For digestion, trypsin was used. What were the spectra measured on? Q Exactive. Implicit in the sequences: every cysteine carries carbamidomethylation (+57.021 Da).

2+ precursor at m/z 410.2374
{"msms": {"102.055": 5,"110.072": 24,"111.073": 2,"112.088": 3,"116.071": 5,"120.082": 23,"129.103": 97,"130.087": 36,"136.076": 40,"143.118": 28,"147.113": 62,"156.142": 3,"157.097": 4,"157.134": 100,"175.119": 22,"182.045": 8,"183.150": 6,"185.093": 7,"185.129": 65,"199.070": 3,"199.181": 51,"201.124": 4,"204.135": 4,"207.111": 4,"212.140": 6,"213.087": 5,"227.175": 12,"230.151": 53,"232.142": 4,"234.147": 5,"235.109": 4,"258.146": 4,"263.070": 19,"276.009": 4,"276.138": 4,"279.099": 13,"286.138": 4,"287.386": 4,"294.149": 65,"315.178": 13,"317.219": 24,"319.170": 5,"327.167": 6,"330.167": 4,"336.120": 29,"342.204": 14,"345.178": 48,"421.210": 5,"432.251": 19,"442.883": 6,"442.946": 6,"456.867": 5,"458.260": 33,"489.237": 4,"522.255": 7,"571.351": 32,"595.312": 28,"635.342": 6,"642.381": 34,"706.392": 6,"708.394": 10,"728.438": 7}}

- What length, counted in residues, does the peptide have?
  7 amino acid residues.

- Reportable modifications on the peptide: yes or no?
  Yes, this peptide carries oxidation on M6.

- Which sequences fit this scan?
  LALIDM(+15.99)K
Confidence: confident, 98%
Not ruled out: none found

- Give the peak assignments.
  y1 147.113; y2 294.149; y4 522.255; y5 635.342; y6 706.392; b2 185.129; y1-H2O 129.103; y1-NH3 130.087; y2-CH4SO 230.151; y2-H2O 276.138; y4-CH4SO 458.260; y6-CH4SO 642.381; y6-NH3++ 345.178; a2 157.134; internal-LID 342.204; internal-LIDM(+15.99) 489.237

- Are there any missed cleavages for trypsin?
  No.